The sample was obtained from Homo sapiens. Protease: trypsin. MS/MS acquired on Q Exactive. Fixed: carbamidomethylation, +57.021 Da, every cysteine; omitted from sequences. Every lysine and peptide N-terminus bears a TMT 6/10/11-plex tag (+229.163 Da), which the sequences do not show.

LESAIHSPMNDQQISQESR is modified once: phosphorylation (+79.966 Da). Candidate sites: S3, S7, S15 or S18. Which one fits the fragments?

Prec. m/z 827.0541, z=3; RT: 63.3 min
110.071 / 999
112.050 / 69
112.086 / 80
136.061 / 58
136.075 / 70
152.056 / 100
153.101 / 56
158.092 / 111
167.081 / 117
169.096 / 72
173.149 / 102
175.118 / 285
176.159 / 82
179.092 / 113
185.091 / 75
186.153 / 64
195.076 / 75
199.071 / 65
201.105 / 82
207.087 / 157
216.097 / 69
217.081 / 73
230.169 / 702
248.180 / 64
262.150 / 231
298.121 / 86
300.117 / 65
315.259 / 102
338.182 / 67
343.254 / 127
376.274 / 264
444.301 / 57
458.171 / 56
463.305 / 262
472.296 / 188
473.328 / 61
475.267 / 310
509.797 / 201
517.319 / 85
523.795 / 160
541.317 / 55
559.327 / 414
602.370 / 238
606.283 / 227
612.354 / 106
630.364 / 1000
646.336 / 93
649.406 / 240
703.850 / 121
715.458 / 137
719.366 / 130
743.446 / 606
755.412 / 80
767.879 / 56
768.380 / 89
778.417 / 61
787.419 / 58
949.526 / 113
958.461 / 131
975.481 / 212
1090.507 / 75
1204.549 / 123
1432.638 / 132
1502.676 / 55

Supporting ion data: b3 at 559.327, b4 at 630.364 and b5 at 743.446. Fit: S7, not S3. S7 fits y5 at 606.283, y8 at 975.481 and y12 at 1432.638; the alternative, S15, fails to. What is seen for y2 at 262.150, y5 at 606.283 and y8 at 975.481 fits S7 and does not fit S18. The site is S7: LESAIHS(+79.97)PMNDQQISQESR.

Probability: 99%
Fragment assignments: {"110.071": "imm. H", "112.086": "imm. R-NH3", "158.092": "y1-NH3", "175.118": "y1", "199.071": "internal ES-H2O", "216.097": "internal SQ", "217.081": "internal ES", "230.169": "whole tag", "262.150": "y2", "315.259": "a1", "343.254": "b1", "444.301": "a2", "458.171": "internal PMND", "472.296": "b2", "475.267": "b7-H3PO4++", "523.795": "b8-H3PO4++", "541.317": "b3-H2O", "559.327": "b3", "602.370": "a4", "606.283": "y5", "612.354": "b4-H2O", "630.364": "b4", "646.336": "b10-H3PO4++", "703.850": "b11-H3PO4++", "715.458": "a5", "719.366": "y6", "743.446": "b5", "767.879": "b12-H3PO4++", "768.380": "b12-H3PO4++ isotope", "949.526": "b7-H3PO4", "958.461": "y8-NH3", "975.481": "y8", "1090.507": "y9", "1204.549": "y10", "1432.638": "y12"}